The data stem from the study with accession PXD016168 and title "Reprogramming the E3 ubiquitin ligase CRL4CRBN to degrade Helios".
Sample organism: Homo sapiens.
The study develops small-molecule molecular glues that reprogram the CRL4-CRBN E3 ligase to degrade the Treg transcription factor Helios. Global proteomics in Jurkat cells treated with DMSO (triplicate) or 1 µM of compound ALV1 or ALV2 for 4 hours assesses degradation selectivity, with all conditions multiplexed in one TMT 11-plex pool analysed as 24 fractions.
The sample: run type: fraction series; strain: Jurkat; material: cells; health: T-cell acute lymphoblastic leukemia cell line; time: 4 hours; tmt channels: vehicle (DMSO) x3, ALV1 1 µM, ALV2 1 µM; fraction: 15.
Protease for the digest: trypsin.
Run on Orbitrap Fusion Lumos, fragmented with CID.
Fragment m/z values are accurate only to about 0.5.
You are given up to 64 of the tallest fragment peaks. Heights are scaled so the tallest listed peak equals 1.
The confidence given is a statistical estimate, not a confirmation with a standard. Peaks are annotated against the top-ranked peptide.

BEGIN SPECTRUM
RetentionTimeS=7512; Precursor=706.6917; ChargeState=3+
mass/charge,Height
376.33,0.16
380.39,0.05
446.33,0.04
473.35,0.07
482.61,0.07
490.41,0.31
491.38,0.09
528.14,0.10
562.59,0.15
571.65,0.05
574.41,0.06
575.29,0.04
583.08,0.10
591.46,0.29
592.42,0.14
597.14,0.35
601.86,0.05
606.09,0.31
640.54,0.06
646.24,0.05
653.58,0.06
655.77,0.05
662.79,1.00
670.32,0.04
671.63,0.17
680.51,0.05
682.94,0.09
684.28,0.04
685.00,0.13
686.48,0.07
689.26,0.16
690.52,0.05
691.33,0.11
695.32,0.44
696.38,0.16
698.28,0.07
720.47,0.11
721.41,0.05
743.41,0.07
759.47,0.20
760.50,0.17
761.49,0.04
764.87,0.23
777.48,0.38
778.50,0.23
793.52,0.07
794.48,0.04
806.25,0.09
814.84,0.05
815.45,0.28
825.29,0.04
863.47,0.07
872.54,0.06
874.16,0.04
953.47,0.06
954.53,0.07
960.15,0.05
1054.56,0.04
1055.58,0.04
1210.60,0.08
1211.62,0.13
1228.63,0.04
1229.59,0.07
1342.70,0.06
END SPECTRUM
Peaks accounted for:
* 376.33 = y1
* 490.41 = y2
* 591.46 = y3
* 720.47 = y4
* 777.48 = y5
* 646.24 = b3
* 793.52 = b4
* 953.47 = b5
* 1054.56 = b6
* 1228.63 = b8
* 671.63 = b9 2+
* 814.84 = b12 2+
* 473.35 = y2-NH3
* 759.47 = y5-H2O
* 562.59 = b7-H2O 2+
* 1210.60 = b8-H2O
* 606.09 = b8-H2O 2+
* 491.38 = y2 isotope
* 592.42 = y3 isotope
* 721.41 = y4 isotope
* 778.50 = y5 isotope
* 794.48 = b4 isotope
Potential peptides:
1) [TMT6plex]-WETFC[Carbamidomethyl]TSSLGETNK[TMT6plex], probability 0.99
Calculated mass: 2117.0505 Da; Precursor mass error: +1.3 ppm; Matched intensity: 38%; Cleavages seen: 10 of 13; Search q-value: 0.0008; Protein match: Serine/threonine-protein phosphatase 6 regulatory subunit 3 (PPP6R3, Q5H9R7); Location: 496-509; Order taken from the database: W1-T3